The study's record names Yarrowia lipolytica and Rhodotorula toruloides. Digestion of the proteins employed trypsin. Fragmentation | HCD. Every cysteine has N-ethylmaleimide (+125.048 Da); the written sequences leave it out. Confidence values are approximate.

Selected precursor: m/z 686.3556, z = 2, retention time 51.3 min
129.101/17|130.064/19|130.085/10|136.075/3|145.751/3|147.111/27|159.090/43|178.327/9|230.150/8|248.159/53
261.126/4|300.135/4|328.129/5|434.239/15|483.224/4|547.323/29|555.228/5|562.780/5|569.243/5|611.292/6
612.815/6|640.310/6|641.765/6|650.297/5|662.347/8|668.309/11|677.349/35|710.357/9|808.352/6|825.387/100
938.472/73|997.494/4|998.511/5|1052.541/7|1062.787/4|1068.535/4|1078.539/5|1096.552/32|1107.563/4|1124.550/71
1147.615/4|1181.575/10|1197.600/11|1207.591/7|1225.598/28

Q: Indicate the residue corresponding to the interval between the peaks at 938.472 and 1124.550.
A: Spacing 186.078 -> tryptophan (W), residue mass 186.079.

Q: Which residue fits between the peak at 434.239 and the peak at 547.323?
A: The peaks are 113.084 apart, matching leucine or isoleucine (L/I) with residue mass 113.084.

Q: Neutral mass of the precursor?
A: Taking the proton mass 1.00728 off the m/z and then multiplying by 2 gives 1370.697 Da.

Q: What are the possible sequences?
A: RYYQVDLWTK
Estimated probability: 99%
Competing matches: -

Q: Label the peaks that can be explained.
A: 129.101 [y1-18] | 130.085 [y1-17] | 136.075 [Y immonium] | 147.111 [y1] | 159.090 [W immonium] | 230.150 [y2-18] | 248.159 [y2] | 434.239 [y3] | 547.323 [y4] | 562.780 [b8^2+] | 611.292 [b4] | 662.347 [y5] | 677.349 [parent-18^2+] | 710.357 [b5] | 825.387 [b6] | 938.472 [b7] | 1052.541 [y8] | 1096.552 [a8] | 1124.550 [b8] | 1197.600 [y9-18] | 1207.591 [b9-18] | 1225.598 [b9]

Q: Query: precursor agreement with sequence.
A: That is an error of -1.2 ppm, since the calculated m/z is 686.3564.

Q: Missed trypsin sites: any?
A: 1, located after R1.

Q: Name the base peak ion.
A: The m/z 825.387 peak is b6, meaning the first 6 residues (RYYQVD), charge 1+.

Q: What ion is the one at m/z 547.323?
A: m/z 547.323: y4, the last 4 residues (LWTK), charge 1+.